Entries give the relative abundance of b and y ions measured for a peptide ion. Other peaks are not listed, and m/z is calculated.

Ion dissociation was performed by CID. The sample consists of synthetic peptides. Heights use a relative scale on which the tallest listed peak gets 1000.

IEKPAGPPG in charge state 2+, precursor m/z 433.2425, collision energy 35
<pre>
(173.092, 110) y2
(243.134, 470) b2
(270.145, 110) y3
(327.166, 100) y4
(347.200, 130) b7^2
(371.229, 110) b3
(376.701, 80) y8^2
(395.727, 310) b8^2
(398.203, 200) y5
(495.256, 400) y6
(539.319, 70) b5
(596.340, 140) b6
(623.351, 1000) y7
(693.393, 80) b7
(752.394, 170) y8
</pre>

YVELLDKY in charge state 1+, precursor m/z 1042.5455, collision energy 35
<pre>
(310.176, 110) y2
(392.182, 640) b3
(425.203, 240) y3
(505.266, 1000) b4
(538.287, 270) y4
(618.350, 730) b5
(651.371, 520) y5
(733.377, 990) b6
(780.414, 380) y6
(861.472, 450) b7
(879.482, 260) y7
</pre>

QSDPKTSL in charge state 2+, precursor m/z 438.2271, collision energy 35
<pre>
(132.102, 91) y1
(216.098, 136) b2
(219.134, 136) y2
(273.168, 591) y5^2
(320.182, 182) y3
(329.164, 45) b6^2
(331.125, 318) b3
(372.680, 182) b7^2
(374.198, 45) y7^2
(448.277, 182) y4
(545.329, 1000) y5
(660.356, 182) y6
(744.352, 91) b7
(747.388, 45) y7
</pre>

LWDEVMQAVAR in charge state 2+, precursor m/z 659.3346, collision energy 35
<pre>
(246.156, 250) y2
(300.171, 290) b2
(345.224, 210) y3
(415.198, 140) b3
(416.262, 360) y4
(544.240, 510) b4
(602.793, 60) y10^2
(643.309, 380) b5
(675.361, 910) y6
(774.349, 480) b6
(902.408, 170) b7
(903.472, 280) y8
(973.445, 170) b8
(1018.499, 1000) y9
(1072.513, 380) b9
(1143.550, 150) b10
(1204.578, 10) y10
</pre>

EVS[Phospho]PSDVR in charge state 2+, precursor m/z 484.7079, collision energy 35
<pre>
(175.119, 150) y1
(229.118, 30) b2
(238.627, 10) y4^2
(274.187, 470) y2
(287.153, 30) y5^2
(370.652, 90) y6^2
(389.214, 90) y3
(396.117, 40) b3
(420.187, 30) y7^2
(476.246, 1000) y4
(573.299, 210) y5
(580.201, 50) b5
(695.228, 110) b6
(740.297, 100) y6
(794.297, 10) b7
(839.366, 20) y7
</pre>

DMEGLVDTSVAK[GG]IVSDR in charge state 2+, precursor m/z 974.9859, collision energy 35
<pre>
(290.146, 10) y2
(376.117, 10) b3
(377.178, 310) y3
(433.139, 60) b4
(476.246, 300) y4
(501.291, 30) y8^2
(546.223, 200) b5
(589.330, 430) y5
(645.291, 180) b6
(652.844, 20) y11^2
(702.378, 50) y12^2
(758.920, 50) y13^2
(760.318, 80) b7
(787.431, 220) y14^2
(830.417, 30) b15^2
(831.468, 340) y6
(851.952, 160) y15^2
(861.366, 150) b8
(887.930, 20) b16^2
(902.505, 710) y7
(917.472, 140) y16^2
(948.398, 80) b9
(1001.574, 220) y8
(1047.466, 50) b10
(1088.606, 370) y9
(1118.503, 100) b11
(1189.654, 430) y10
(1304.680, 1000) y11
(1360.641, 140) b12
(1403.749, 470) y12
(1473.725, 110) b13
(1516.833, 20) y13
(1572.794, 200) b14
(1573.854, 160) y14
(1659.826, 40) b15
(1774.853, 50) b16
</pre>

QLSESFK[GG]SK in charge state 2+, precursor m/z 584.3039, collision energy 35
<pre>
(234.145, 340) y2
(242.150, 170) b2
(312.179, 100) y4^2
(329.182, 80) b3
(355.695, 30) y5^2
(420.217, 60) y6^2
(458.225, 1000) b4
(463.733, 360) y7^2
(467.735, 100) b7^2
(476.283, 520) y3
(511.251, 140) b8^2
(520.275, 270) y8^2
(545.257, 270) b5
(623.351, 470) y4
(692.325, 80) b6
(710.383, 630) y5
(839.426, 210) y6
(926.458, 880) y7
(934.463, 70) b7
(1021.495, 120) b8
(1039.542, 90) y8
</pre>

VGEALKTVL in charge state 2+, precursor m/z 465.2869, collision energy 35
<pre>
(132.102, 40) y1
(157.097, 100) b2
(231.170, 100) y2
(286.140, 120) b3
(287.202, 20) y5^2
(299.682, 50) b6^2
(332.218, 70) y3
(350.205, 20) b7^2
(357.177, 190) b4
(387.242, 490) y7^2
(399.740, 540) b8^2
(415.753, 30) y8^2
(460.313, 160) y4
(470.261, 70) b5
(573.397, 310) y5
(598.356, 80) b6
(644.434, 250) y6
(699.404, 200) b7
(773.477, 130) y7
(798.472, 1000) b8
(830.498, 160) y8
</pre>

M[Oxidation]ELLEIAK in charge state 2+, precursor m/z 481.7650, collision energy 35
<pre>
(147.113, 50) y1
(218.150, 120) y2
(230.642, 20) y4^2
(277.085, 300) b2
(287.184, 10) y5^2
(331.234, 250) y3
(343.726, 80) y6^2
(390.169, 500) b3
(408.247, 40) y7^2
(460.277, 420) y4
(503.253, 110) b4
(573.361, 930) y5
(632.296, 90) b5
(686.445, 1000) y6
(745.380, 70) b6
(815.487, 100) y7
(816.417, 80) b7
</pre>

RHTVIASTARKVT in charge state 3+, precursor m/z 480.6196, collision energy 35
<pre>
(198.111, 34) b3^2
(219.134, 68) y2
(247.645, 119) b4^2
(287.687, 34) y5^2
(294.167, 51) b2
(304.187, 475) b5^2
(338.211, 102) y6^2
(339.706, 543) b6^2
(347.229, 34) y3
(381.727, 220) y7^2
(383.222, 136) b7^2
(395.215, 85) b3
(417.246, 271) y8^2
(469.264, 186) b9^2
(473.788, 203) y9^2
(494.283, 848) b4
(503.330, 102) y4
(547.315, 85) b10^2
(573.846, 34) y11^2
(574.367, 288) y5
(607.367, 407) b5
(611.362, 797) b11^2
(642.375, 169) y12^2
(660.897, 1000) b12^2
(675.415, 271) y6
(678.405, 237) b6
(762.447, 441) y7
(765.437, 51) b7
(833.484, 288) y8
(946.568, 68) y9
</pre>

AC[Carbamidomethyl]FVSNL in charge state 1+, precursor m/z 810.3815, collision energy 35
<pre>
(232.075, 50) b2
(333.177, 60) y3
(379.143, 610) b3
(432.245, 190) y4
(478.212, 1000) b4
(565.244, 480) b5
(579.314, 400) y5
(679.287, 910) b6
(739.344, 20) y6
</pre>

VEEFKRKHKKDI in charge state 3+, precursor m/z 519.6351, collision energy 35
<pre>
(229.118, 84) b2
(247.129, 32) y2
(320.692, 32) y5^2
(358.161, 21) b3
(375.224, 32) y3
(384.740, 11) y6^2
(395.216, 11) b6^2
(459.264, 84) b7^2
(462.791, 63) y7^2
(503.319, 32) y4
(505.229, 42) b4
(526.838, 32) y8^2
(591.841, 126) b9^2
(600.372, 211) y9^2
(640.378, 53) y5
(655.888, 453) b10^2
(664.893, 1000) y10^2
(713.402, 221) b11^2
(729.415, 389) y11^2
(917.520, 32) b7
</pre>

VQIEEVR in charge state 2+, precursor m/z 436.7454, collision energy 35
<pre>
(175.119, 12) y1
(228.134, 447) b2
(274.187, 82) y2
(323.182, 12) y5^2
(341.218, 94) b3
(387.211, 129) y6^2
(403.230, 59) y3
(470.261, 24) b4
(532.273, 235) y4
(599.304, 35) b5
(645.357, 1000) y5
(698.372, 12) b6
(773.415, 24) y6
</pre>